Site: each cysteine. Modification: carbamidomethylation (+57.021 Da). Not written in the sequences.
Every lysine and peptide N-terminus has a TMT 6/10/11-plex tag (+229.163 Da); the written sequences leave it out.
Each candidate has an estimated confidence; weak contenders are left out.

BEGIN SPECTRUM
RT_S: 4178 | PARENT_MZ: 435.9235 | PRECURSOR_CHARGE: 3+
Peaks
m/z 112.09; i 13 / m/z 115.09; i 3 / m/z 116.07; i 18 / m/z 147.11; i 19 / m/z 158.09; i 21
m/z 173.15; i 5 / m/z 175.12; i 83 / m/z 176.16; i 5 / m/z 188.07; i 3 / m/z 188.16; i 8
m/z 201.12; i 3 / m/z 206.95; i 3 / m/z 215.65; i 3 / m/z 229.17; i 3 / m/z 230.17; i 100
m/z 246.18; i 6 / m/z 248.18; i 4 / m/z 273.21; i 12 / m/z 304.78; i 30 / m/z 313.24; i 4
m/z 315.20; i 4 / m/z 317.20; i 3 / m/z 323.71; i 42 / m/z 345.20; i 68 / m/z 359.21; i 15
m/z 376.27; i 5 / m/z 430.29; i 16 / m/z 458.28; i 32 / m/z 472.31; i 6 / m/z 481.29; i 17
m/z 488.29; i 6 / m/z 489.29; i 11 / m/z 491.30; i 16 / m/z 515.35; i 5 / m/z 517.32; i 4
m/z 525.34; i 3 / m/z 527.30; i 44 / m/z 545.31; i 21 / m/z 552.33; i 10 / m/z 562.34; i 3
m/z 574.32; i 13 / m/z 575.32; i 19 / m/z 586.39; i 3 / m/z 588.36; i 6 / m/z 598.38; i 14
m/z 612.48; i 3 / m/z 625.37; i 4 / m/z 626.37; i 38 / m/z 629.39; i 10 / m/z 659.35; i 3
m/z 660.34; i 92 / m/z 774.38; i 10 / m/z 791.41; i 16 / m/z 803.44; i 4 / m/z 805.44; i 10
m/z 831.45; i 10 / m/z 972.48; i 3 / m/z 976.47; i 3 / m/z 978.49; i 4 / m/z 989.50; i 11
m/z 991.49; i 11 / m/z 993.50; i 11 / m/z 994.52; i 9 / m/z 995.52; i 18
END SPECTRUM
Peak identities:
ion	m/z
y1 +R	175.12
y3++ +NK	323.71
y6++ +ISD	481.29
b1 +D	345.20
b2 +I	458.28
b3 +S	545.31
b4 +D	660.34
b5 +N	774.38
y1-NH3	158.09
y2-NH3	515.35
y3-NH3	629.39
y3-NH3++	315.20
y5-NH3	831.45
b3-H2O	527.30
a2	430.29
a3	517.32
internal-IS	201.12
internal-NK	472.31
R-NH3 immonium	112.09
tag ion	230.17
Interpretation: DISDNKR
How sure: 0.95
Also possible: nothing close
PTMs: only the fixed ones; Chemical formula: C49[13C]8H98N14[15N]2O18; Monoisotopic mass: 1304.7454 Da; Precursor error: +2.5 ppm; Matched intensity: 60%; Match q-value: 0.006

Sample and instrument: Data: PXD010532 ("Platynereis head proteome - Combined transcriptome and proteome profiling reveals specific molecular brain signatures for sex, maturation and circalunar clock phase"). The sample was prepared from Platynereis dumerilii. Conditions of this sample: material: head; time: immature; mixed in run: new moon and free-running full moon, immature heads. The proteins were cleaved with trypsin. Spectra from Q Exactive, fragmentation method HCD.